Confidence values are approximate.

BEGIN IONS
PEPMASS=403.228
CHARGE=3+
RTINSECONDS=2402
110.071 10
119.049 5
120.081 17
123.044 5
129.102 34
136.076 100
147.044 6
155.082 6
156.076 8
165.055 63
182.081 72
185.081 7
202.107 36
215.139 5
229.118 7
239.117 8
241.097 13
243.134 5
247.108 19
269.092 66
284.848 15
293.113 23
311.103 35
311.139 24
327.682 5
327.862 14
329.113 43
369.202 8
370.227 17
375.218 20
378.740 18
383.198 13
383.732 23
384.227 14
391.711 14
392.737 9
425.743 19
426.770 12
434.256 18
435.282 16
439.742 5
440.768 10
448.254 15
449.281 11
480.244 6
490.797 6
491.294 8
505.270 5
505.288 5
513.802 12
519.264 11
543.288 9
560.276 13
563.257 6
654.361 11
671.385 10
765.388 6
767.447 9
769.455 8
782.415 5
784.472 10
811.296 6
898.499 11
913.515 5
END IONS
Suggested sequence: KEREKILEY
ID confidence: 0.99
Bonds covered: 5 of 8; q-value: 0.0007
Annotated peaks: immonium Y = 136.076, y1 = 182.081, b6-H2O 2+ = 383.732, y2-H2O = 293.113, b6-NH3 2+ = 384.227, b8 2+ = 513.802, b5-NH3 = 654.361, b7 2+ = 449.281, b5 = 671.385, b7-NH3 2+ = 440.768, b6 = 784.472, b6 2+ = 392.737, b4 = 543.288, b6-NH3 = 767.447, b5-NH3 2+ = 327.682, b8-NH3 2+ = 505.288

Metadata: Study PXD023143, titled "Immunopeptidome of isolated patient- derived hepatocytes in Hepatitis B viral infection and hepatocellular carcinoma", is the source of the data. The sample analysed here came from Homo sapiens. Sample details: extract: HLA-I bound peptides (immunoprecipitation). No protease was added before measurement. Which instrument and fragmentation? Orbitrap Fusion Lumos and HCD.